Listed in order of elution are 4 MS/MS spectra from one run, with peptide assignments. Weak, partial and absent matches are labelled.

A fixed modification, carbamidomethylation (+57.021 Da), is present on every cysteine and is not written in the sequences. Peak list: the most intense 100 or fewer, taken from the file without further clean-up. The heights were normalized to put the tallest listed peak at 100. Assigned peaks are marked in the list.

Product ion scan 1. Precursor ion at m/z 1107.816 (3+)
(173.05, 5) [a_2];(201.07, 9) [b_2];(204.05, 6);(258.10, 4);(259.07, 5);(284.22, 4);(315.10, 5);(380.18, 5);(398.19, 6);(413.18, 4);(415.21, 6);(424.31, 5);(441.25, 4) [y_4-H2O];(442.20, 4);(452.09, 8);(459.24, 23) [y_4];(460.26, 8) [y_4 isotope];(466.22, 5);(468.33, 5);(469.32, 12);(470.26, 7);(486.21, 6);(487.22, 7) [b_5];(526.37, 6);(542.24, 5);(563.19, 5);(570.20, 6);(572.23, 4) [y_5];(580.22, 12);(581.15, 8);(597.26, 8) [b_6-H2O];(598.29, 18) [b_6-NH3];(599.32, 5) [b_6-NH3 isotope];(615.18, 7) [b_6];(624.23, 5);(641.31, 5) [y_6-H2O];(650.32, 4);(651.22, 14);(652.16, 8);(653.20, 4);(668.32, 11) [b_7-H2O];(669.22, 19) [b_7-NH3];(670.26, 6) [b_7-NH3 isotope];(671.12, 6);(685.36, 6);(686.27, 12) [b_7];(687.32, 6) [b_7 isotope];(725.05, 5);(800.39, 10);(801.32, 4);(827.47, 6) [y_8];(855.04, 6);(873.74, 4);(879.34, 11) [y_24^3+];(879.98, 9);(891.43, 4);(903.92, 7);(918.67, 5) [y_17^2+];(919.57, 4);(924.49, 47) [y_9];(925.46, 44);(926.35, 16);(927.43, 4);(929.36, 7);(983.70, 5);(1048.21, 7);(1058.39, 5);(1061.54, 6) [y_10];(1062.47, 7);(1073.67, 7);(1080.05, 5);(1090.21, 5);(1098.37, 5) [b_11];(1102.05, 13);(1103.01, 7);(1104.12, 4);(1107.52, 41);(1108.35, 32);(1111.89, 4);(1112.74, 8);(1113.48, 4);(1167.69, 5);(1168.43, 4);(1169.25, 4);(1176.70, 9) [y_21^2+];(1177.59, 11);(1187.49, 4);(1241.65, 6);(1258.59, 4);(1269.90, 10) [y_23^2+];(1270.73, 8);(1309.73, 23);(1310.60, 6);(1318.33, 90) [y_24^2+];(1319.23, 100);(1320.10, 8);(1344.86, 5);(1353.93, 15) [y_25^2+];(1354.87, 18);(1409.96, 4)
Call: AEGNN[+0.9840]QAPGEEEEEEEEATNTHPPASLPSQK at M+1
Match probability: 75%
Alternative assignments: none close
Neutral mass: 3320.426 Da (M+1 peak)

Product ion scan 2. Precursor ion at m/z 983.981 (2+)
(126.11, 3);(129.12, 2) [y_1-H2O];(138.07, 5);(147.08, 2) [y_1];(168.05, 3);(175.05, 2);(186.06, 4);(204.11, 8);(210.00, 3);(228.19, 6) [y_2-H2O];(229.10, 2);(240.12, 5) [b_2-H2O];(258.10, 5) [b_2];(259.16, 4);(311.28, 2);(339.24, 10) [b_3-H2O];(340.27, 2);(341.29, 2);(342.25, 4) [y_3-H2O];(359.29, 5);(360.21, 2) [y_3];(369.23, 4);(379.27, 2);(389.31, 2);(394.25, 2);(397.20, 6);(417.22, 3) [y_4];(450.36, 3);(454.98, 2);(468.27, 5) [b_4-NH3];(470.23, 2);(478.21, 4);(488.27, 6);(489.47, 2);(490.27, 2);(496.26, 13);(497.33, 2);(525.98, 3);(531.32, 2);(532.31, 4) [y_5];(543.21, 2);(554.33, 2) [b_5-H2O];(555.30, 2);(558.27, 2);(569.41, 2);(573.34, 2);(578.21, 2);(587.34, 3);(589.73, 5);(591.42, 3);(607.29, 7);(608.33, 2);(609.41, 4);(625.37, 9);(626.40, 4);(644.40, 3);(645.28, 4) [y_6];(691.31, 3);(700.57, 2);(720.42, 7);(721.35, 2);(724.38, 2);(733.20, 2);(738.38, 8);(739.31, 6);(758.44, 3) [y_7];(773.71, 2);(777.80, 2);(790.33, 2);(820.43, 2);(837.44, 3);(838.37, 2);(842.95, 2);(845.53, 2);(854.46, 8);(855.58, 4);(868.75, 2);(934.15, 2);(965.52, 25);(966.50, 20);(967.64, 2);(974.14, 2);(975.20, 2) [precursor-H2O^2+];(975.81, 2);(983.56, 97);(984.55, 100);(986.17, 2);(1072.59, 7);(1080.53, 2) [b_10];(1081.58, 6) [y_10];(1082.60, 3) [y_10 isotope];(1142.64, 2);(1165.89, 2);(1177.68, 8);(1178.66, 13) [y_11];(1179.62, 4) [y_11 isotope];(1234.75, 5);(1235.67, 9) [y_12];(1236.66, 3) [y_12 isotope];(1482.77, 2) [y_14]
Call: EQVQSCGPPPELLN[+0.9840]GNVK
Match probability: 95%
Alternative assignments: none close
Neutral mass: 1965.947 Da

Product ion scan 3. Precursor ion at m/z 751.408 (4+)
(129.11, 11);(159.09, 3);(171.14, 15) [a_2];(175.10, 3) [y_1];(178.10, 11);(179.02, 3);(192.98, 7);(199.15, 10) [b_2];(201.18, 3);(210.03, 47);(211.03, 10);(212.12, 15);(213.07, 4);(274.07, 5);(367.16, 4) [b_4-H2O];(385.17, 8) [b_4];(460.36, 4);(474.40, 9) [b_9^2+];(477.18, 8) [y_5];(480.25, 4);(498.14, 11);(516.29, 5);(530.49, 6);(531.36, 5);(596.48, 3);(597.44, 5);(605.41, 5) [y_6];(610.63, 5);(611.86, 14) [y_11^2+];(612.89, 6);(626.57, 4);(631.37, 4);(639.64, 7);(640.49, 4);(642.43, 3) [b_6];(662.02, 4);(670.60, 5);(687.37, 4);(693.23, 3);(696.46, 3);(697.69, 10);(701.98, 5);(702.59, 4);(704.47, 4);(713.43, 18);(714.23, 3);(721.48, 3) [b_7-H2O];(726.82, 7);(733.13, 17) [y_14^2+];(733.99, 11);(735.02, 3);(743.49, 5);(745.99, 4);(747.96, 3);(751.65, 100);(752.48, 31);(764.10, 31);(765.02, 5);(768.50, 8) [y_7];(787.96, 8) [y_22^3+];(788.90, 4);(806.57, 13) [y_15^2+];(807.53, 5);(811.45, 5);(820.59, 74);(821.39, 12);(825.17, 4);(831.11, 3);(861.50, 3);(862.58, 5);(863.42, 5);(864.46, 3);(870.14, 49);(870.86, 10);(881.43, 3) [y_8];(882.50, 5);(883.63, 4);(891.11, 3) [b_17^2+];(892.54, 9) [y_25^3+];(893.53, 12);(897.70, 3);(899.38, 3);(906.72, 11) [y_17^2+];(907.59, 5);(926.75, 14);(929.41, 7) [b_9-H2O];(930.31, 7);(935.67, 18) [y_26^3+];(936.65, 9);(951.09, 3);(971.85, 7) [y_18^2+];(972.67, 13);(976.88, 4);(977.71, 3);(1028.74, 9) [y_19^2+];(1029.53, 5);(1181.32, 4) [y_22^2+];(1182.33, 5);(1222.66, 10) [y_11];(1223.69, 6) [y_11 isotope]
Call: VVQ[+0.9840]GKEPAHLMSLFGGKPMIIYKGGTSR
Match probability: 75%
Alternative assignments: VVQGKEPAHLMSLFGGKPMIIYKGGTSR at M+1 (prob. 20%)
Either deamidation, or the instrument picked a heavier isotope.
Neutral mass: 3001.603 Da

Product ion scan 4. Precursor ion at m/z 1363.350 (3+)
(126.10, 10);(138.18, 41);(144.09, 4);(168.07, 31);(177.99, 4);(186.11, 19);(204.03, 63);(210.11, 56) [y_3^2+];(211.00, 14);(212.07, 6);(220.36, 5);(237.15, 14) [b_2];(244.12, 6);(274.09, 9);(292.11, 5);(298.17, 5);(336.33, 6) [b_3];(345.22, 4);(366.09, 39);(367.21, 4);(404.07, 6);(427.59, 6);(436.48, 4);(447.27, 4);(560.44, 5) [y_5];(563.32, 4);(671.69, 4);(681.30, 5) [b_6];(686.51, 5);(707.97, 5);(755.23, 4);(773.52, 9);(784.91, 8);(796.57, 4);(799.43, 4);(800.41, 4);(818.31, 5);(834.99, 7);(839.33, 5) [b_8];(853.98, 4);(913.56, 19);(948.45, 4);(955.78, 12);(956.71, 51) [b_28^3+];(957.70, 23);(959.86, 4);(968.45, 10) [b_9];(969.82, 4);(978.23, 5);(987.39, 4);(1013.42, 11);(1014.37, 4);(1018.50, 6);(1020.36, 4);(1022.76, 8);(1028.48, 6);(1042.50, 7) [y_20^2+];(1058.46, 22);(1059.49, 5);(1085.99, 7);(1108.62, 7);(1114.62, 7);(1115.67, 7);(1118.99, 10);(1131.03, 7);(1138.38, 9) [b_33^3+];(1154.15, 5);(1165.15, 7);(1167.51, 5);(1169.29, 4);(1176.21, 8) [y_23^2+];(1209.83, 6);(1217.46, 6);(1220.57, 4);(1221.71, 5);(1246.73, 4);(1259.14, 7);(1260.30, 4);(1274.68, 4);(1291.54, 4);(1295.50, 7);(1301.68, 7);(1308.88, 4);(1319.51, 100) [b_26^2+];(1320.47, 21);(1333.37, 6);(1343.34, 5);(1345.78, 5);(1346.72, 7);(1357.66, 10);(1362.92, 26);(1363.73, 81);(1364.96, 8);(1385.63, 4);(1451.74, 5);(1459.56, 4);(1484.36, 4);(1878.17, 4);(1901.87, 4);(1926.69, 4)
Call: VHVSEEGTEPEAMLQVLGPKPALPAGTEDTAKEDAAN[+0.9840]RK at M+1
Match probability: 30%
Alternative assignments: none close
Neutral mass: 4087.028 Da (M+1 peak)

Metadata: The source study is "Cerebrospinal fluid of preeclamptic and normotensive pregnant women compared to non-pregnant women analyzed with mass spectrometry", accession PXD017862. Species: Homo sapiens. The sample: material: cerebrospinal fluid; clinical group: non-pregnant. The sample was digested using trypsin. Fragmentation: HCD; instrument: Orbitrap Fusion Lumos. The fragment scans are low resolution (about ±0.5 m/z).